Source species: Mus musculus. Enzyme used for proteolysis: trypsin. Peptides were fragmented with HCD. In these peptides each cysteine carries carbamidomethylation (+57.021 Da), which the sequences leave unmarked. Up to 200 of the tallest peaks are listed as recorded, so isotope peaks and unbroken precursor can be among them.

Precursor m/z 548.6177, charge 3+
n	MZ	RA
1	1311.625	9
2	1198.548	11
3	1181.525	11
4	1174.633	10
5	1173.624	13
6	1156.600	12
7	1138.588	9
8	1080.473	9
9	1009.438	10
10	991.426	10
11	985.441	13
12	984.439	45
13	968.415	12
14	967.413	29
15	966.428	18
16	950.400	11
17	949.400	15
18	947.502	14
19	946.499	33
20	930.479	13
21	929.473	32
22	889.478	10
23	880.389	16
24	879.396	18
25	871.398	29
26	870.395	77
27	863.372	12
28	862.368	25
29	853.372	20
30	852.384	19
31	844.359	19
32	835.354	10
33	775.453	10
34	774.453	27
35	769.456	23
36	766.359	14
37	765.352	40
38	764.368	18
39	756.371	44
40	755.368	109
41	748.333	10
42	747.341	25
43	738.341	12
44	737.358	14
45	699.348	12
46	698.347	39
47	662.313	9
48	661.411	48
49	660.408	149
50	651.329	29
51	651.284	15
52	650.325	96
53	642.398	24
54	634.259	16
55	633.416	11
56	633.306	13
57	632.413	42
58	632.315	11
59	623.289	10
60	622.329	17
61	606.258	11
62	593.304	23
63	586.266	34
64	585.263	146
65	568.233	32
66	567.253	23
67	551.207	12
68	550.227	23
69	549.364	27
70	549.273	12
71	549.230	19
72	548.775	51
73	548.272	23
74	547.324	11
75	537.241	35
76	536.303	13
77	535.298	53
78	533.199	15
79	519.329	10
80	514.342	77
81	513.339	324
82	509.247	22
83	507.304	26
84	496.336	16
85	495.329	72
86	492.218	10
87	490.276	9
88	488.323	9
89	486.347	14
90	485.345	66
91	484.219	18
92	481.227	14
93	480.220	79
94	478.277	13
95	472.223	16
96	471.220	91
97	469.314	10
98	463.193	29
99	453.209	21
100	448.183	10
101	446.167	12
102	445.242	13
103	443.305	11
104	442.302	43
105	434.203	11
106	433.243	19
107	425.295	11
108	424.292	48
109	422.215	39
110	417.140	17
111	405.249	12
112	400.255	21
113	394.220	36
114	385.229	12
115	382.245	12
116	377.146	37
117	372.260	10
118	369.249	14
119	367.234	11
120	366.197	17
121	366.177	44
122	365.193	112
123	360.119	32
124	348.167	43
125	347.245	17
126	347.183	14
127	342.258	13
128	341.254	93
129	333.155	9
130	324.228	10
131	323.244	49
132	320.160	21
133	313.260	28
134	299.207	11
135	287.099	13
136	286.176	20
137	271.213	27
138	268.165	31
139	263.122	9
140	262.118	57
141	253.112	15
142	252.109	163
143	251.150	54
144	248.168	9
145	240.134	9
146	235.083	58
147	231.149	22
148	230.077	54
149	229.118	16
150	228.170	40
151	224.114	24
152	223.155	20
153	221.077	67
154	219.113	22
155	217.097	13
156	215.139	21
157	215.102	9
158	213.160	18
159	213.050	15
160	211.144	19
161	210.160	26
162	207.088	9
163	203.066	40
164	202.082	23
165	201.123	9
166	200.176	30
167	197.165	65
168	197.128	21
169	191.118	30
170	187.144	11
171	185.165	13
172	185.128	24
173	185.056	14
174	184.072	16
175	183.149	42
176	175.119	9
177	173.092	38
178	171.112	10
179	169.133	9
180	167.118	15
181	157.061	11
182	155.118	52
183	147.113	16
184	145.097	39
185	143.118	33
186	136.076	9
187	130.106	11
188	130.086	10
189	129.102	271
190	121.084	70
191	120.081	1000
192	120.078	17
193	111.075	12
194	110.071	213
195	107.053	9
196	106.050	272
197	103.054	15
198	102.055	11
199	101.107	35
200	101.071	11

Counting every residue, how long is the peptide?
It contains 15 residues.

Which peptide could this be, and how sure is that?
KVITAFNDGLNHLDS, very strong

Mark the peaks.
y1 = 106.050, y2 = 221.077, y4 = 471.220, y5 = 585.263, y6 = 698.347, y7 = 755.368, y8 = 870.395, y9 = 984.439, b2 = 228.170, b3 = 341.254, b4 = 442.302, b5 = 513.339, b6 = 660.408, b7 = 774.453, b8 = 889.478, b8^2 = 445.242, b9 = 946.499, b11 = 1173.624, y2-18 = 203.066, y4-18 = 453.209, y5-18 = 567.253, y5-17 = 568.233, y7-18 = 737.358, y7-17 = 738.341, y8-18 = 852.384, y8-17 = 853.372, y9-18 = 966.428, y9-17 = 967.413, b2-18 = 210.160, b2-17 = 211.144, b3-18 = 323.244, b3-17 = 324.228, b4-18 = 424.292, b5-18 = 495.329, b5-18^2 = 248.168, b6-18 = 642.398, b9-17 = 929.473, b11-17 = 1156.600, a1 = 101.107, a2 = 200.176, a3 = 313.260, a5 = 485.345, a6 = 632.413, int(GL-28) = 143.118, int(TA-28) = 145.097, int(GL) = 171.112, int(TA) = 173.092, int(VI-28) = 185.165, int(IT-28) = 187.144, int(AF-28) = 191.118, int(IT-18) = 197.128, int(LD-28) = 201.123, int(ND-28) = 202.082, int(VI) = 213.160, int(IT) = 215.139, int(AF) = 219.113, int(HL-28) = 223.155, int(NH-28) = 224.114, int(LD) = 229.118, int(ND) = 230.077, int(HL) = 251.150, int(NH) = 252.109, int(FN) = 262.118, int(ITA-18) = 268.165, int(ITA) = 286.176, int(NDG) = 287.099, int(TAF) = 320.160, int(AFN) = 333.155, int(LNH) = 365.193, int(HLD) = 366.177, int(FND) = 377.146, int(GLNH) = 422.215, int(ITAF) = 433.243, int(TAFN) = 434.203, int(AFND) = 448.183, int(LNHL) = 478.277, int(NHLD) = 480.220, Imm-H = 110.071, Imm-F = 120.081, y1+i = 107.053, Imm-H+i = 111.075, Imm-F+i = 121.084, int(NH)+i = 253.112, int(FN)+i = 263.122, b3+i = 342.258, int(LNH)+i = 366.197, b4-18+i = 425.295, b4+i = 443.305, y4+i = 472.223, int(NHLD)+i = 481.227, a5+i = 486.347, b5-18+i = 496.336, b5+i = 514.342, y5+i = 586.266, a6+i = 633.416, b6+i = 661.411, y6+i = 699.348, y7+i = 756.371, b7+i = 775.453, y8+i = 871.398, b9-17+i = 930.479, b9+i = 947.502, y9-17+i = 968.415, y9+i = 985.441, b11+i = 1174.633

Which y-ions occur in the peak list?
y1, y2, y4, y5, y6, y7, y8 and y9.

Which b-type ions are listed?
b2, b3, b4, b5, b6, b7, b8, b9 and b11.

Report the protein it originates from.
Hemoglobin subunit beta-1 (Hbb-b1, P02088), residues 67 to 81 (not unique: other genes encoding it, 2).

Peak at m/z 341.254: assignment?
m/z 341.254, ion b3, the first 3 residues (KVI), charge 1+.